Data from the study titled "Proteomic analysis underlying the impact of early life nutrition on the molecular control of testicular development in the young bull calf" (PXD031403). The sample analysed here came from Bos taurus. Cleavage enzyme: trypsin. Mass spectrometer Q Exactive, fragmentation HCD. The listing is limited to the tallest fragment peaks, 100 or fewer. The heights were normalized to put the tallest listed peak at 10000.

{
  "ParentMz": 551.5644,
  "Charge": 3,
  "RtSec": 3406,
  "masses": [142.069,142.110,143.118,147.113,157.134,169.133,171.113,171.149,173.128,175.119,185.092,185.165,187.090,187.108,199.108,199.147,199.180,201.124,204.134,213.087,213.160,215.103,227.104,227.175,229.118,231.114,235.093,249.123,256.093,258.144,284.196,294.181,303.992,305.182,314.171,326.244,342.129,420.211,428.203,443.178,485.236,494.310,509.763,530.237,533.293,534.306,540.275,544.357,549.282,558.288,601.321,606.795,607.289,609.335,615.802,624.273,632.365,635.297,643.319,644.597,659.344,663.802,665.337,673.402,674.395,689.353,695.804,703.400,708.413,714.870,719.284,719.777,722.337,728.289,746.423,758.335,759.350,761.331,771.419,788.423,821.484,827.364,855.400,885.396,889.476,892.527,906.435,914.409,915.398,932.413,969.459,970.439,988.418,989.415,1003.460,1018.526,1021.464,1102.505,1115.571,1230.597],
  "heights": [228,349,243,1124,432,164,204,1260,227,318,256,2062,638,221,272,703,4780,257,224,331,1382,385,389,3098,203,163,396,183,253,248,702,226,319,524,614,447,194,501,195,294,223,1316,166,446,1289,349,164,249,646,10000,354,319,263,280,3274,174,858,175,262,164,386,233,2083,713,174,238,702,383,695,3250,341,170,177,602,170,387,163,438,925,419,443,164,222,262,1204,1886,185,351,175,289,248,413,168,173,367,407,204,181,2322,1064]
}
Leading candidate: MMGSEFDFEEM[+15.9949]KR
P(correct): 90%
Modifications: oxidation on M11
Elemental formula: C69H105N17O24S3
Theoretical neutral mass: 1651.6681 Da
Mass error: +2.0 ppm
Intensity explained: 4%
Bond coverage: 5 of 12
From protein: Rab GDP dissociation inhibitor beta (GDI2, P50397)
Precursor neutral mass: 1651.671 Da
Peak identities:
- y1, 175.119
- a2, 235.093
- y6(2+), 428.203
- y11-64(2+), 663.802
- y11(2+), 695.804
- y12(2+), 761.331
- y6, 855.400
- y7-64, 906.435
- y7, 970.439
Likely co-fragmented peptide: LLVVDPETDERLQK, 3+, precursor 552.31. Ions: y1 147.113, b2 227.175, b3 326.244, y4 544.357, y5 673.402, y6 788.423, y7 889.476, y9 1115.571, y10 1230.597